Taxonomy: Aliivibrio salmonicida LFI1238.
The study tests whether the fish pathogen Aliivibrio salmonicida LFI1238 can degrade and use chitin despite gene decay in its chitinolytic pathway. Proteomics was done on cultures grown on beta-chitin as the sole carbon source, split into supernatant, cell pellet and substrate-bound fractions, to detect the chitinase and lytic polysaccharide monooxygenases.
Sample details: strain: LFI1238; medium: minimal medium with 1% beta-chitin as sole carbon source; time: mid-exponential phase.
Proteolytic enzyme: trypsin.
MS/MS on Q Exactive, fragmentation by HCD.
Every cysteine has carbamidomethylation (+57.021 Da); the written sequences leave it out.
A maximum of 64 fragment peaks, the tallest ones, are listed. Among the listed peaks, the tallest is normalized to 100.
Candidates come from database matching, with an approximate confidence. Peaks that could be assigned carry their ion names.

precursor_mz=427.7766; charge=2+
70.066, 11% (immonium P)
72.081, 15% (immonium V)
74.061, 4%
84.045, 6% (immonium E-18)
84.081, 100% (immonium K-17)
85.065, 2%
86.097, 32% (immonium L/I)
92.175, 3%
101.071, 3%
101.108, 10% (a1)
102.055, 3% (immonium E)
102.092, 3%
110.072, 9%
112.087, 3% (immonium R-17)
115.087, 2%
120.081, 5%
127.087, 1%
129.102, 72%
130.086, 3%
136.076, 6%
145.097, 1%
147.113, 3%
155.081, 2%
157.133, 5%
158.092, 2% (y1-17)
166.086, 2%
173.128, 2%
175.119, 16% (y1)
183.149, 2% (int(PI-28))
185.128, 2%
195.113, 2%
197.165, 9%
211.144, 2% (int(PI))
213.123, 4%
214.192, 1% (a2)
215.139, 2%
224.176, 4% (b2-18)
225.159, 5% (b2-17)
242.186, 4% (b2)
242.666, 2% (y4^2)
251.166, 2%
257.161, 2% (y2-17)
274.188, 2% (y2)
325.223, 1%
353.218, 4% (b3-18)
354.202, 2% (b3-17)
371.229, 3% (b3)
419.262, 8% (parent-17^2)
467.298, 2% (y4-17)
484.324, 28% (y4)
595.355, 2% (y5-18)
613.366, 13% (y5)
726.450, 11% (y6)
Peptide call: KLEPIVR, very strong
Calculated monoisotopic mass: 853.5385 Da
Explained intensity: 67%
From protein: Glutamate synthase, small subunit (VSAL_I2563, B6EKZ5)
Residues: 17-23
Taxon: Aliivibrio salmonicida
Precursor neutral mass: 853.539 Da
Order taken from the database: P4-I5